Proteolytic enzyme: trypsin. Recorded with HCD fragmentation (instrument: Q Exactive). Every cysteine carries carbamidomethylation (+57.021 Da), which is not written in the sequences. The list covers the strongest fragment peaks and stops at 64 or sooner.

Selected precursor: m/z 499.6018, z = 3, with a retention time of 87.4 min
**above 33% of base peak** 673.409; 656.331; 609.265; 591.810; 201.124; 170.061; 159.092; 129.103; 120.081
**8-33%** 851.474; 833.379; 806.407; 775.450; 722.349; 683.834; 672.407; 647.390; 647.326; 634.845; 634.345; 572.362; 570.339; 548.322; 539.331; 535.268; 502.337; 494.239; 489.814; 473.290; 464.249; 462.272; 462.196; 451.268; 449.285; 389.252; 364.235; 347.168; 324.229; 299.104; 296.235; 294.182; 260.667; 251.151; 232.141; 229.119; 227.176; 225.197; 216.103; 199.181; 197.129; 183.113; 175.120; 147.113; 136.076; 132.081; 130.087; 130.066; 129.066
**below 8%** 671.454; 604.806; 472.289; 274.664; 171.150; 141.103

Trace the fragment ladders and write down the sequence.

Taking the precursor at m/z 499.6018 with its charge of 3+, we get a neutral mass of 1495.784 Da.

y ladder from the C-terminus, baseline water + proton = 19.018:
y1 175.120: +156.102 = R
y2 232.141: +57.021 = G
y3 347.168: +115.027 = D
y4 462.196: +115.028 = D
y5 609.265: +147.069 = F
y6 722.349: +113.084 = L/I
Gap from the last y ion to MH+: 774.44 = a stretch that the mass alone does not identify

Here is the b series, read from the N-terminus and starting from a proton (1.007):
b2 251.151: +250.144 = possibly H + L/I
b3 364.235: +113.084 = L/I
b4 451.268: +87.033 = S
b5 548.322: +97.054 = P
b6 647.390: +99.068 = V
b7 775.450: +128.060 = Q

Together the steps give [250.144 Da]LSPVQLFDDGR, with each open stretch written as its mass. Mass does not tell L from I, so L stands for either.

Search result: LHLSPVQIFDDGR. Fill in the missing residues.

LH weighs 250.143, for the gap of 250.144.
Its calculated mass is 1495.778 Da, and the precursor gives 1495.784.

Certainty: very strong, 99%
Fragment annotation:
120.081,imm. F
609.265,y5
175.120,y1
722.349,y6
232.141,y2
451.268,b4
347.168,y3
462.196,y4
647.390,b6
251.151,b2
775.450,b7
548.322,b5
364.235,b3
833.379,y7-17
274.664,b5^2